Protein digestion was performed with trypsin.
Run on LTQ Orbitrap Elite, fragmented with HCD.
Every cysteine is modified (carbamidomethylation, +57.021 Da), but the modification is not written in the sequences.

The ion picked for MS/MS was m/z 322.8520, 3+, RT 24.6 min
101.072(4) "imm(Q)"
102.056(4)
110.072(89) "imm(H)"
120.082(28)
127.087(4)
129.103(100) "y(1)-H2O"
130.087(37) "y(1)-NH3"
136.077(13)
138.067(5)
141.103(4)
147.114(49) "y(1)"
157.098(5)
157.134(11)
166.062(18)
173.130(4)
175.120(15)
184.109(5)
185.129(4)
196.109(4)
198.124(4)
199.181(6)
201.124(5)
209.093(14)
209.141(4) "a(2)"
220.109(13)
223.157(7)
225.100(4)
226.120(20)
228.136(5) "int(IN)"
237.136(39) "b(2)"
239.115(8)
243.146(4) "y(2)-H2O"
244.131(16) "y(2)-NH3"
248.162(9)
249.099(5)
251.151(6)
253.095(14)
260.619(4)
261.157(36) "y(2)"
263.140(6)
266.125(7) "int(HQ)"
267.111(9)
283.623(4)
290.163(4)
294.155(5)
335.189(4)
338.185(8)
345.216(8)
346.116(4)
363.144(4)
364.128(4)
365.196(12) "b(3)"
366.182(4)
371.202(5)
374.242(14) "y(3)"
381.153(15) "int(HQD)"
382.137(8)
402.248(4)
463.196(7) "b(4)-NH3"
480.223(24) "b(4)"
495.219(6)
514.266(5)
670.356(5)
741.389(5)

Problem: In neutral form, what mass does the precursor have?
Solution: From (m/z − 1.00728) × 3 we get 965.534 Da.

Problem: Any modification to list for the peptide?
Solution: Modifications to report: none.

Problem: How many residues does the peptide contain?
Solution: It contains 8 residues.

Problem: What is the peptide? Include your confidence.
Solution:
1) VHQDLINK (confidence 0.99)

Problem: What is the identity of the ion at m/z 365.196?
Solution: The signal at m/z 365.196 is annotated b(3): the first 3 residues (VHQ), charge 1+.

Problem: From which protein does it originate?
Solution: Septin CDC11 (CDC11, G1UB61), residues 348 to 355.